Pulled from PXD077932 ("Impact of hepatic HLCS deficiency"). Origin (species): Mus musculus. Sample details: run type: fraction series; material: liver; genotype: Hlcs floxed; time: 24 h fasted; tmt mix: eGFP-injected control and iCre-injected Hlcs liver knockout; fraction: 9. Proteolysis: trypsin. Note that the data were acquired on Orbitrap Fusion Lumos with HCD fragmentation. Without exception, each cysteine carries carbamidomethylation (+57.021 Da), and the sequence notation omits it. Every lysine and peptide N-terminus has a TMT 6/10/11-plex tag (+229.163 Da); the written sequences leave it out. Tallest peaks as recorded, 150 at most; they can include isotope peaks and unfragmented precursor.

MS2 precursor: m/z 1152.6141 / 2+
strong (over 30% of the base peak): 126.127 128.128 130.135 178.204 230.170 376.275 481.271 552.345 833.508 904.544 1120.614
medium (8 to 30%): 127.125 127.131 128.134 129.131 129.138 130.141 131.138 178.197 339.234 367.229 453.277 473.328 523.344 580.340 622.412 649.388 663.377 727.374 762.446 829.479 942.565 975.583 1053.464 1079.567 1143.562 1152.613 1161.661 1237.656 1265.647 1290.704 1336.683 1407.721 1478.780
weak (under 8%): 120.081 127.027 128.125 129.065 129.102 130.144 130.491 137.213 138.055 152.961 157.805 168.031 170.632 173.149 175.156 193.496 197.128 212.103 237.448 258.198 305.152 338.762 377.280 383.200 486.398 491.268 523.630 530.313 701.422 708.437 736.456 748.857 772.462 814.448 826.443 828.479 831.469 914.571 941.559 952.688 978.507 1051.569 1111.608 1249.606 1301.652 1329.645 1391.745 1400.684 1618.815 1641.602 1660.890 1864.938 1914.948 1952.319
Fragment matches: [(120.081, "Imm-F"), (126.127, "reporter ion"), (127.125, "reporter ion"), (127.131, "reporter ion"), (128.125, "reporter ion"), (128.128, "reporter ion"), (128.134, "reporter ion"), (129.131, "reporter ion"), (129.138, "reporter ion"), (130.135, "reporter ion"), (130.141, "reporter ion"), (130.144, "reporter ion"), (131.138, "reporter ion"), (212.103, "internal PN"), (230.170, "whole tag"), (339.234, "a1"), (367.229, "b1"), (376.275, "y1"), (377.280, "y1 13C"), (453.277, "a2"), (481.271, "b2"), (523.344, "y2"), (552.345, "a3"), (580.340, "b3"), (622.412, "y3"), (663.377, "b4-CH4SO"), (727.374, "b4"), (736.456, "y4"), (762.446, "b5-CH4SO"), (826.443, "b5"), (833.508, "y5"), (904.544, "y6"), (975.583, "y7"), (1079.567, "b8-CH4SO"), (1120.614, "p-CH4SO(2+)"), (1143.562, "b8"), (1152.613, "p(2+)"), (1161.661, "y8"), (1265.647, "b9-CH4SO"), (1290.704, "y9"), (1301.652, "a9"), (1329.645, "b9"), (1336.683, "b10-CH4SO"), (1391.745, "y10"), (1400.684, "b10"), (1407.721, "b11-CH4SO"), (1478.780, "y11"), (1618.815, "b13-CH4SO"), (1660.890, "y13-CH4SO")]
Peptide candidates:
  HNVM[+15.9949]VSTEWAAPNVFK	99%
PTMs: oxidation on M4 | Formula: C99[13C]8H164N24[15N]2O28S | Calculated monoisotopic mass: 2303.2138 Da | Precursor error: -0.1 ppm | Share of listed intensity explained: 73% | Backbone bonds with an ion: 15 of 15 | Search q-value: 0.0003 | Measured neutral mass: 2303.214 Da | Stretches of unproven order: none